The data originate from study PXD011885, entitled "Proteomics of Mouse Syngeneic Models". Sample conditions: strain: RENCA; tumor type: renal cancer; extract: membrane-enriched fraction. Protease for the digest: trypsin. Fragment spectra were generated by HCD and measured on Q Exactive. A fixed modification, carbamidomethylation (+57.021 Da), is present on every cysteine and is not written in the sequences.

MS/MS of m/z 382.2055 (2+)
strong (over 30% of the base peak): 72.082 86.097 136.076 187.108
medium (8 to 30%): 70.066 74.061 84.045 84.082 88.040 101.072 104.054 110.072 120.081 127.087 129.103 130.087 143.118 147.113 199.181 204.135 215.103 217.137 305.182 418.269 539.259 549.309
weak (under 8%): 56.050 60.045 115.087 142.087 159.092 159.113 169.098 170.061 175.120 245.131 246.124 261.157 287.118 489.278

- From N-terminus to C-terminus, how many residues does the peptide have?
  7 residues in total.

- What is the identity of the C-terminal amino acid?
  It is lysine (K).

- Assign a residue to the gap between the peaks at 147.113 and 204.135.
  The two peaks differ by 57.022; this matches glycine (G), residue mass 57.021.

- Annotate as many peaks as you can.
  147.11 y1+; 204.14 y2+; 305.18 y3+; 418.27 y4+; 549.31 y5+; 215.10 b2+; 129.10 y1-H2O+; 130.09 y1-NH3+; 88.04 a1+; 187.11 a2+; 217.14 internal-MI-CO; 245.13 internal-MI; 72.08 immonium V; 74.06 immonium T; 84.08 immonium K-NH3; 86.10 immonium L/I; 104.05 immonium M

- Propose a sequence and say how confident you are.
  DVMITGK
Estimated probability: 99%

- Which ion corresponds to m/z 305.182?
  You are looking at y3+ at m/z 305.182, which corresponds to the last 3 residues (TGK), charge 1+.

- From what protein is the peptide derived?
  Plexin-B2 (Plxnb2, B2RXS4), residues 1299 to 1305 (not unique: other genes encoding it, 1).

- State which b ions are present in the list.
  b2.